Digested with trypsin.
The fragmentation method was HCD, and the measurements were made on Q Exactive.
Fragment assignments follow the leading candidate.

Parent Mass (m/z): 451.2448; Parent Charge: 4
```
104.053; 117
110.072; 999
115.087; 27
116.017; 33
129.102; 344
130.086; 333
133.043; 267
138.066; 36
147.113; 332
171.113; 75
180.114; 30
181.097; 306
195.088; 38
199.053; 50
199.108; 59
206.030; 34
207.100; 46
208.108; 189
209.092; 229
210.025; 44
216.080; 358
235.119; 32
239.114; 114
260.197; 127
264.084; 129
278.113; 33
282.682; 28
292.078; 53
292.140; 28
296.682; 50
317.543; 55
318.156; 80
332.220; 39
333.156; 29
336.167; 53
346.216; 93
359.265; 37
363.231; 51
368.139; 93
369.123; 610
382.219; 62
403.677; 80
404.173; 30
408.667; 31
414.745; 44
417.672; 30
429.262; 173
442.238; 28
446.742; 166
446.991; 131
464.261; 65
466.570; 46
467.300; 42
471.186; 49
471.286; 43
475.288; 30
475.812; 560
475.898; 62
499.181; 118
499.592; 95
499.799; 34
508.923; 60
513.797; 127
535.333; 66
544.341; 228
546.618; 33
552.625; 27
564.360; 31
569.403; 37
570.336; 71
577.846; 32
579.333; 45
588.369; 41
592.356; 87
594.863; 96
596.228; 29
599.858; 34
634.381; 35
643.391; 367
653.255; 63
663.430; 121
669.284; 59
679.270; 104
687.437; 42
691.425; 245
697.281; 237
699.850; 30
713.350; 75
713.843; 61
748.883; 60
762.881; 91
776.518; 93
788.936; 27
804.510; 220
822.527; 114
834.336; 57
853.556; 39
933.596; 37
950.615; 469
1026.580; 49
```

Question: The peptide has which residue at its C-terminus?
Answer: Lysine (K)

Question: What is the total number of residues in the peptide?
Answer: 15 residues long.

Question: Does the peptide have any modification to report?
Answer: Yes. Mods: carbamidomethylation on C3.

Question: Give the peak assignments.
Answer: 104.053 [immonium M]; 110.072 [immonium H]; 129.102 [y1-H2O]; 130.086 [y1-NH3]; 133.043 [immonium C(cam)]; 147.113 [y1]; 171.113 [PT-CO internal]; 181.097 [PT-H2O internal]; 199.108 [PT internal]; 208.108 [b2-H2O]; 209.092 [b2-NH3]; 235.119 [HP internal]; 239.114 [TH internal]; 260.197 [y2]; 264.084 [C(cam)M-CO internal]; 292.078 [C(cam)M internal]; 317.543 [y8+++]; 318.156 [PTH-H2O internal]; 336.167 [PTH internal]; 359.265 [y3]; 363.231 [y9+++]; 368.139 [b3-H2O]; 369.123 [b3-NH3]; 382.219 [PQR internal]; 417.672 [b7-H2O++]; 429.262 [y11+++]; 446.742 [precursor-H2O++++]; 446.991 [precursor-NH3++++]; 467.300 [y8-NH3++]; 475.812 [y8++]; 499.181 [b4-H2O]; 544.341 [y9++]; 552.625 [b14+++]; 569.403 [y5]; 592.356 [PQRPL internal]; 594.863 [y10++]; 596.228 [b5-H2O]; 634.381 [y11-H2O++]; 643.391 [y11++]; 691.425 [PQRPLV internal]; 697.281 [b6-H2O]; 713.350 [b12-H2O++]; 713.843 [b12-NH3++]; 762.881 [b13-H2O++]; 834.336 [b7-H2O]; 853.556 [y7]; 933.596 [y8-NH3]; 950.615 [y8]

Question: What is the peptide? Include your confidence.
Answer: {"QPC(cam)MPTHPQRPLVLK": "firm"}

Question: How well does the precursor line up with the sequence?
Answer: With a calculated m/z of 451.2446, the error comes to +0.5 ppm.

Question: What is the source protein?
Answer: Signal transducer and activator of transcription 1-alpha/beta (STAT1, P42224), residues 322 to 336; number of other genes with the same peptide: 1.

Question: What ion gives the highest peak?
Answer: m/z 110.072 is immonium H: the immonium ion of histidine.